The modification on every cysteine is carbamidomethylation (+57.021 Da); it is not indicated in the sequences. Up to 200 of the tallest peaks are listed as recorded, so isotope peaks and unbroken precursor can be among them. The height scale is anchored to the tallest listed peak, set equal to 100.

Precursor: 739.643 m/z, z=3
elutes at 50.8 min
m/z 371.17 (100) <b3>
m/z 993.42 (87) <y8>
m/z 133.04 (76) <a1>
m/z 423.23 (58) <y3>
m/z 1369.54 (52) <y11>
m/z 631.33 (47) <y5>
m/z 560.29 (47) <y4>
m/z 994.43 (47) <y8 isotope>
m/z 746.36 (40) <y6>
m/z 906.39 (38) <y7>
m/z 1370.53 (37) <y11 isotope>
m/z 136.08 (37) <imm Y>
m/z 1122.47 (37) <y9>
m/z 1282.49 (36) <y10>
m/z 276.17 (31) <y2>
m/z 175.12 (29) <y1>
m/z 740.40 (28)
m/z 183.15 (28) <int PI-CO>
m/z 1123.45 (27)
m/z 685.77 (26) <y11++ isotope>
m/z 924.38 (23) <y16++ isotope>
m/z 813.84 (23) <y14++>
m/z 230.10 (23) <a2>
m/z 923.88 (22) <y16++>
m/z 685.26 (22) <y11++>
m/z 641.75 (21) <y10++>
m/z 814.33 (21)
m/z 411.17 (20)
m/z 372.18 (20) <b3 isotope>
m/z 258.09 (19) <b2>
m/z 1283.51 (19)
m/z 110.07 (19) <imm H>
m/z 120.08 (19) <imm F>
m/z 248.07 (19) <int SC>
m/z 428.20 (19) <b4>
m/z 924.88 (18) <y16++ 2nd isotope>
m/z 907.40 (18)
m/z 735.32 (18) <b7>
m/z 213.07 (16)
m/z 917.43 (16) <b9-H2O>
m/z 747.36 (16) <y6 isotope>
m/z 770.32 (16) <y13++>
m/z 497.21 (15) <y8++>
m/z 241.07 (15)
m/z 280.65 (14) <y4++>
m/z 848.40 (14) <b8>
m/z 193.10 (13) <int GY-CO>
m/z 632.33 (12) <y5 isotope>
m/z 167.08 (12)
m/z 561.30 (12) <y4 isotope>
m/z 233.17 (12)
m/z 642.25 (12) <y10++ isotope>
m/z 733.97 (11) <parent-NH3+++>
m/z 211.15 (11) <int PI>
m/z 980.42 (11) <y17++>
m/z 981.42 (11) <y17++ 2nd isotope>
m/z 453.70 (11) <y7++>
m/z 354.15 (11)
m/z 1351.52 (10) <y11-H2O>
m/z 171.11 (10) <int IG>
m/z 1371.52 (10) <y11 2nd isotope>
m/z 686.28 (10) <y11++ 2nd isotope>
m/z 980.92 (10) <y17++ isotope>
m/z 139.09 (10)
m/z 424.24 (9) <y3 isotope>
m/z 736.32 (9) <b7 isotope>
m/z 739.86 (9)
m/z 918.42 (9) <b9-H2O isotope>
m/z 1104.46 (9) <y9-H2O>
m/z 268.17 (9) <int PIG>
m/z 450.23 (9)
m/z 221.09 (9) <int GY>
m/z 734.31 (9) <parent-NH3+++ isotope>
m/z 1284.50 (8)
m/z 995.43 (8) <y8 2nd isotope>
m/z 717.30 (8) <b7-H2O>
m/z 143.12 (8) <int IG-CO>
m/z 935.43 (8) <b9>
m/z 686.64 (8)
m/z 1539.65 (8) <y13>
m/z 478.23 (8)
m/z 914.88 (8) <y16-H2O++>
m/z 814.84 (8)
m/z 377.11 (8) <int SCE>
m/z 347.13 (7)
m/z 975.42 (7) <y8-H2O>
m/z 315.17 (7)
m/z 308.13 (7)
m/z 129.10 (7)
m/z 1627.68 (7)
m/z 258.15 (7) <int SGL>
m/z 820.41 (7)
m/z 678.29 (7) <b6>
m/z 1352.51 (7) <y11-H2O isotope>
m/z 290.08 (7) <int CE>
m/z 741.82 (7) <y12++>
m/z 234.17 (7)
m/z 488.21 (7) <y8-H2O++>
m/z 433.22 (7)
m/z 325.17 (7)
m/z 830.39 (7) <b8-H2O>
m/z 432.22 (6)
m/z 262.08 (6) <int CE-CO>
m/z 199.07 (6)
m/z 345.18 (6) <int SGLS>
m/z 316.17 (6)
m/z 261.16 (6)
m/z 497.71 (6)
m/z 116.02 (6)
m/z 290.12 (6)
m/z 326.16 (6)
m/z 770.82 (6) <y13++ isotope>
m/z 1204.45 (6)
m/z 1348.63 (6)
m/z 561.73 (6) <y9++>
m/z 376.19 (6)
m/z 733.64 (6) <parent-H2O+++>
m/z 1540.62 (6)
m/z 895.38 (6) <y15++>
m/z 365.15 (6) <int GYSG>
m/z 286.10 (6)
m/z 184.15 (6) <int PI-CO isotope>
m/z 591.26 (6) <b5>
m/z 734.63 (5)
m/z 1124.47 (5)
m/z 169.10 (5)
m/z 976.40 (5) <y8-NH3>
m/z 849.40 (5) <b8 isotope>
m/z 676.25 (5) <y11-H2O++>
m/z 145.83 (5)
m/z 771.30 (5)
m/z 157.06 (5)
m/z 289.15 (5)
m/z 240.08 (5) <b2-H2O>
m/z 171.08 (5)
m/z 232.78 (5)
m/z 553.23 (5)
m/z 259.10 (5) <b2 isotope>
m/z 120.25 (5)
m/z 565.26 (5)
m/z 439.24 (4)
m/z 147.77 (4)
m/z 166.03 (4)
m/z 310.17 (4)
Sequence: CPIGYSGLSCESCDAHFTR
Conf.: very likely, 95%
Modifications: only the fixed ones
Share of listed intensity explained: 77%
Cleavages seen: 17 of 18
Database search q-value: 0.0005
From protein: Basement membrane-specific heparan sulfate proteoglycan core protein (HSPG2, P98160)
Position in protein: 733-751
Taxon: Homo sapiens
Residues whose order the peaks leave open: C1-P2

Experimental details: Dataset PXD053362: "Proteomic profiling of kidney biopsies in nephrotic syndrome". The sample analysed here came from Homo sapiens. Recorded for this sample: material: laser-microdissected kidney biopsy tissue (FFPE); clinical group: idiopathic nephrotic syndrome. The protein sample was treated with trypsin for digestion. The fragmentation method was HCD, and the measurements were made on Orbitrap Exploris 480.